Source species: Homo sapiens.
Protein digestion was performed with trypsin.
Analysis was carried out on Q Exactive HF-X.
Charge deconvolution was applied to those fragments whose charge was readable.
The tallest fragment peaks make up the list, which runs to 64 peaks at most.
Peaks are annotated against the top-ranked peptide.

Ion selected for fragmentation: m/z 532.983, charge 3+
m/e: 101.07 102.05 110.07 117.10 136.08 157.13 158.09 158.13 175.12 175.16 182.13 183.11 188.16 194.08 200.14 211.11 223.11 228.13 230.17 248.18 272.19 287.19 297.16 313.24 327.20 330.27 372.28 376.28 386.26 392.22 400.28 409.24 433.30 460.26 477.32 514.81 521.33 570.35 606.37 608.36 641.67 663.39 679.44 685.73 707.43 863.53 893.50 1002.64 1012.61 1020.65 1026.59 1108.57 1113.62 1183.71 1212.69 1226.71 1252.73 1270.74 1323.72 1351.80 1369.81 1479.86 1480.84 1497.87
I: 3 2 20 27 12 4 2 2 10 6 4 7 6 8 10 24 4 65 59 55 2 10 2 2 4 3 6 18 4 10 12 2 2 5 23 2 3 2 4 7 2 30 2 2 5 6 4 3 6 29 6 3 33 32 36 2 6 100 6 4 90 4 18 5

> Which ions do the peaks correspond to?
376.28: y1 +K(tmt); 477.32: y2 +T; 606.37: y3 +E; 663.39: y4 +G; 1020.65: y5 +K(tmt); 1183.71: y6 +Y; 1270.74: y7 +S; 1369.81: y8 +V; 1497.87: y9 +Q; 228.13: b2 +VQ; 327.20: b3 +V; 1002.64: y5-18; 1252.73: y7-18; 1351.80: y8-18; 1479.86: y9-18; 1480.84: y9-17; 211.11: b2-17; 200.14: a2; 521.33: YK(tmt) internal; 608.36: SYK(tmt) internal; 707.43: VSYK(tmt) internal; 101.07: Q immonium; 102.05: E immonium; 136.08: Y immonium; 230.17: intact tag

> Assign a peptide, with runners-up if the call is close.
- VQVSYK(tmt)GETK(tmt)	99%

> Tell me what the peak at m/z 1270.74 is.
The peak at m/z 1270.74 is the ion y7, which here means the last 7 residues (SYKGETK), charge 1+.

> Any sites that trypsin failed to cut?
The missed-cleavage count is 1, with no cut after K6.

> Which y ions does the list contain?
y1, y2, y3, y4, y5, y6, y7, y8 and y9.

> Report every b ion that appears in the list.
b2 and b3.